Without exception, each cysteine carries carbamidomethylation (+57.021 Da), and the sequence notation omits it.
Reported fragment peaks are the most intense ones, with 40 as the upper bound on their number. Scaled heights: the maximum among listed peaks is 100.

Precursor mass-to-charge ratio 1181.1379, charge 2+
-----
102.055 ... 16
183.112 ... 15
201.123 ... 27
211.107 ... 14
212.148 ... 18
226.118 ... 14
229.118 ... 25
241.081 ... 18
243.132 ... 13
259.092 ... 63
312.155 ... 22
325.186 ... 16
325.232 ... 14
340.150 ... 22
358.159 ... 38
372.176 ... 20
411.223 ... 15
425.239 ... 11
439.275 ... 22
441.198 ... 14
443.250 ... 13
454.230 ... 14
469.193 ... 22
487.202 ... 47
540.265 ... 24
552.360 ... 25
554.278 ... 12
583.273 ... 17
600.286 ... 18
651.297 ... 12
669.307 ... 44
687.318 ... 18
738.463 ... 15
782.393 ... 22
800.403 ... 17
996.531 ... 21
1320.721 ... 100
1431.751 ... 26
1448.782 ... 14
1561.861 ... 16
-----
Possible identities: {"EVEEISLLQPQVEESVLNLGK[+8.0142]": "99%"}
Modified residues: a heavy SILAC label on K21 | Precursor mass error: +2.0 ppm | Explained intensity: 84% | Backbone bonds with an ion: 13 of 20 | Protein's organism: Homo sapiens
Fragment matches: 102.055 (a1) | 201.123 (a2) | 211.107 (b2-H2O) | 212.148 (y2) | 226.118 (int. QP) | 229.118 (b2) | 241.081 (int. EE-H2O) | 243.132 (int. EI) | 259.092 (int. EE) | 325.186 (int. PQV) | 325.232 (y3) | 340.150 (b3-H2O) | 358.159 (b3) | 372.176 (int. EEI) | 439.275 (y4) | 443.250 (int. EISL) | 454.230 (int. PQVE) | 469.193 (b4-H2O) | 487.202 (b4) | 552.360 (y5) | 583.273 (int. PQVEE) | 600.286 (b5) | 669.307 (b6-H2O) | 687.318 (b6) | 738.463 (y7) | 782.393 (b7-H2O) | 800.403 (b7) | 1320.721 (y12) | 1431.751 (y13-NH3) | 1448.782 (y13) | 1561.861 (y14)

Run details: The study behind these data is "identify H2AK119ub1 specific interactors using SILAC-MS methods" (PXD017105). Taxon: Homo sapiens. Digested with trypsin. Fragmentation: HCD; instrument: Q Exactive.